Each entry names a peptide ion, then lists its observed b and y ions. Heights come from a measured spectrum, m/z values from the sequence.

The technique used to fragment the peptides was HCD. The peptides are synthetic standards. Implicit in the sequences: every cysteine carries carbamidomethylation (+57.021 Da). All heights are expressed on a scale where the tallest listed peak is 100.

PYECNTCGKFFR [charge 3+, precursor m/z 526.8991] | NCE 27
175.119 8 y1
261.123 14 b2
322.187 5 y2
327.690 3 y5 2+
390.166 5 b3
407.705 4 y6 2+
458.229 5 y7 2+
469.256 16 y3
515.250 10 y8 2+
550.197 3 b4
595.266 31 y9 2+
597.351 3 y4
659.787 89 y10 2+
664.240 3 b5
741.319 100 y11 2+
814.403 10 y6
915.451 5 y7
1029.493 4 y8
1189.524 3 y9

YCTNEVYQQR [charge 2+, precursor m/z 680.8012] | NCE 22
175.119 12 y1
303.178 24 y2
324.101 100 b2
425.149 15 b3
431.236 37 y3
468.730 1 y7 2+
519.254 5 y8 2+
539.192 7 b4
594.299 89 y4
599.269 33 y9 2+
668.234 22 b5
693.368 50 y5
767.303 18 b6
822.410 19 y6
930.366 6 b7
936.453 28 y7
1037.501 90 y8
1058.425 4 b8
1186.483 3 b9
1197.532 3 y9

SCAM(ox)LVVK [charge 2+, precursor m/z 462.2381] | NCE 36
147.113 95 y1
246.181 100 y2
248.070 51 b2
303.188 1 y5 2+
319.107 26 b3
345.250 49 y3
418.722 6 y7 2+
458.334 40 y4
466.142 23 b4
579.227 9 b5
605.369 30 y5
676.406 70 y6
678.295 1 b6
836.437 5 y7

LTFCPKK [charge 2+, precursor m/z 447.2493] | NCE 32
147.113 12 y1
215.139 30 b2
266.649 1 y4 2+
275.208 9 y2
340.183 10 y5 2+
362.207 1 b3
372.261 100 y3
374.197 1 b6 2+
390.707 18 y6 2+
522.238 1 b4
532.291 37 y4
679.360 88 y5
747.386 1 b6
780.407 84 y6

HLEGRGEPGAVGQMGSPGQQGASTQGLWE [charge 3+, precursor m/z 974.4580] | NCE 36
148.060 15 y1
251.150 69 b2
334.140 100 y2
380.193 7 b3
390.193 11 b7 2+
438.720 6 b8 2+
467.230 20 b9 2+
502.749 51 b10 2+
552.283 30 b11 2+
580.794 15 b12 2+
593.315 12 b5
644.823 48 b13 2+
650.337 8 b6
710.344 18 b14 2+
738.854 17 b15 2+
779.379 92 b7
782.370 35 b16 2+
859.407 12 b18 2+
876.432 7 b8
923.437 9 b19 2+
933.454 16 b9
987.466 11 b20 2+
1004.491 46 b10
1051.495 6 b22 2+
1103.559 34 b11
1160.581 27 b12
1238.075 6 b26 2+
1288.639 25 b13
1419.680 15 b14
1476.701 8 b15
1563.733 21 b16

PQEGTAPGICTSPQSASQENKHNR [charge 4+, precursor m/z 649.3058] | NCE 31
175.119 3 y1
226.119 14 b2
289.162 3 y2
355.161 7 b3
412.183 2 b4
426.221 16 y3
465.896 16 y12 3+
494.906 4 y13 3+
506.750 2 y8 2+
513.230 7 b5
542.268 2 y9 2+
581.932 7 y15 3+
584.267 31 b6
585.784 10 y10 2+
649.813 46 y11 2+
668.359 3 y5
670.985 33 y18 3+
698.340 100 y12 2+
738.342 40 b8
741.856 40 y13 2+
792.380 51 y14 2+
797.401 3 y6
851.426 20 b9
872.395 76 y15 2+
925.460 2 y7
928.937 2 y16 2+
957.448 9 y17 2+
1005.974 3 y18 2+
1012.492 6 y8
1083.529 3 y9
1120.527 3 y21 2+
1170.561 5 y10

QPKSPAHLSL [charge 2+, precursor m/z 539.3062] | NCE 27
110.071 40 imm(H)
132.102 31 y1
219.134 100 y2
226.119 7 b2
332.218 52 y3
373.701 29 b7 2+
426.751 59 y8 2+
430.243 29 b8 2+
469.277 47 y4
473.759 68 b9 2+
475.277 23 y9 2+
637.367 73 y6
724.399 54 y7
746.394 12 b7
852.494 58 y8

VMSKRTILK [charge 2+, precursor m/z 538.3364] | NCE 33
147.113 50 y1
231.116 17 b2
260.197 23 y2
318.148 2 b3
379.766 3 y6 2+
408.742 7 b7 2+
423.282 21 y7 2+
465.284 9 b8 2+
488.802 57 y8 2+
602.344 3 b5
630.430 9 y5
703.392 8 b6
758.525 9 y6
816.476 24 b7
845.557 100 y7
929.560 45 b8
976.597 29 y8

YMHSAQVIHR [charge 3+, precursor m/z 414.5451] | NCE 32
156.593 14 y2 2+
175.119 90 y1
295.623 9 b5 2+
312.178 100 y2
425.262 87 y3
432.170 14 b3
474.262 18 y8 2+
524.330 42 y4
590.239 13 b5
652.389 10 y5
718.298 22 b6
723.426 21 y6
810.458 39 y7

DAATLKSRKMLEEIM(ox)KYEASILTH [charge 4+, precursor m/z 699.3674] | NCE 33
156.077 100 y1
187.071 25 b2
242.150 1 y4 2+
257.124 33 y2
258.108 10 b3
359.156 8 b4
370.208 10 y3
422.238 2 b8 2+
467.237 2 y8 2+
472.240 2 b5
483.293 3 y4
486.285 2 b9 2+
491.929 1 b13 3+
551.805 1 b10 2+
570.325 8 y5
600.335 5 b6
604.803 1 y10 2+
608.348 2 b11 2+
641.362 15 y6
661.345 2 y11 2+
672.869 2 b12 2+
675.688 5 b17 3+
703.367 2 y17 3+
718.703 3 b18 3+
732.378 3 y18 3+
737.390 6 b13 2+
742.382 3 b19 3+
770.404 14 y7
775.076 4 y19 3+
793.932 6 b14 2+
809.087 2 b21 3+
812.771 3 y20 3+
843.468 3 b8
846.454 6 y21 3+
846.782 6 b22 3+
867.450 12 b15 2+
870.133 2 y22 3+
931.497 4 b16 2+
933.468 8 y8
1061.563 3 y9

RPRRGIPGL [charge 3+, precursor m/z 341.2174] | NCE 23
132.102 49 y1
283.685 8 b4 2+
286.176 55 y3
312.196 24 b5 2+
368.738 24 b6 2+
433.272 11 y8 2+
445.775 100 b8 2+

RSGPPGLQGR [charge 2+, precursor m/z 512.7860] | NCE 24
175.119 50 y1
244.140 22 b2
301.162 27 b3
333.190 19 b7 2+
398.215 11 b4
425.730 14 b9 2+
495.267 23 b5
665.373 62 b7
724.410 27 y7
781.432 23 y8
793.432 53 b8
850.453 25 b9
868.464 100 y9

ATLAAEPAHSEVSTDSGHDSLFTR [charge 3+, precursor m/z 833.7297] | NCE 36
173.092 26 b2
175.119 34 y1
276.167 9 y2
286.176 30 b3
357.213 30 b4
423.235 19 y3
428.250 5 b5
438.222 31 y7 2+
466.733 8 y8 2+
510.249 19 y9 2+
623.351 100 y5
738.378 47 y6
819.374 24 y15 2+
875.437 17 y7
887.903 49 y16 2+
932.458 20 y8
971.948 49 y18 2+
1019.490 72 y9
1107.506 18 y21 2+
1134.517 25 y10
1235.565 27 y11
1322.597 64 y12
1421.666 33 y13
1550.708 21 y14
1637.740 48 y15
1774.799 6 y16